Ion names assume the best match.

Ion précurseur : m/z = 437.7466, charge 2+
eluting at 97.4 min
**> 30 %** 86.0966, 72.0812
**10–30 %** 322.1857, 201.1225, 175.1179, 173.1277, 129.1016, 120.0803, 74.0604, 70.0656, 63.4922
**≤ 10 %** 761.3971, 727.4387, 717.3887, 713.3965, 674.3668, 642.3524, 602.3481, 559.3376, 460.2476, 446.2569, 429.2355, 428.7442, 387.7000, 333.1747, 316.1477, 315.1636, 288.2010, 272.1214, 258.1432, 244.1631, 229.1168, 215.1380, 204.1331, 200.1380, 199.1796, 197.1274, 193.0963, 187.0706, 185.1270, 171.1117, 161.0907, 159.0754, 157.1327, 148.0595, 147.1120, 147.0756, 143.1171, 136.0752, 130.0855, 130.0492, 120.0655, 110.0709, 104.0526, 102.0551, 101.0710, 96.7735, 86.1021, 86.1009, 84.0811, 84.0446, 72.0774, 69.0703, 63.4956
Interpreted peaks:
| m/z | ion |
|---|---|
| 147.1120 | y1 +K |
| 204.1331 | y2 +G |
| 333.1747 | y3 +E |
| 446.2569 | y4 +I |
| 559.3376 | y5 +I |
| 674.3668 | y6 +D |
| 761.3971 | y7 +S |
| 201.1225 | b2 +LS |
| 316.1477 | b3 +D |
| 429.2355 | b4 +I |
| 129.1016 | y1-H2O |
| 130.0855 | y1-NH3 |
| 315.1636 | y3-H2O |
| 173.1277 | a2 |
| 428.7442 | precursor-H2O++ |
| 159.0754 | internal-EG-CO |
| 187.0706 | internal-EG |
| 229.1168 | internal-DI |
| 84.0446 | imm(E-H2O) |
| 84.0811 | imm(K-NH3) |
| 86.0966 | imm(L/I) |
| 102.0551 | imm(E) |
Putative peptide: LSDIIEGK (99%)
PTMs: none | Formula: C38H67N9O14 | Share of listed intensity explained: 52% | Bond coverage: 7 of 7 | Precursor neutral mass: 873.479 Da | Order taken from the database: none

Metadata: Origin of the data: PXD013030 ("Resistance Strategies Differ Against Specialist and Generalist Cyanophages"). Sample conditions: organism: Synechococcus; treatment: cyanophage infection. Proteolysis: trypsin. How were the spectra acquired? On Q Exactive, using HCD.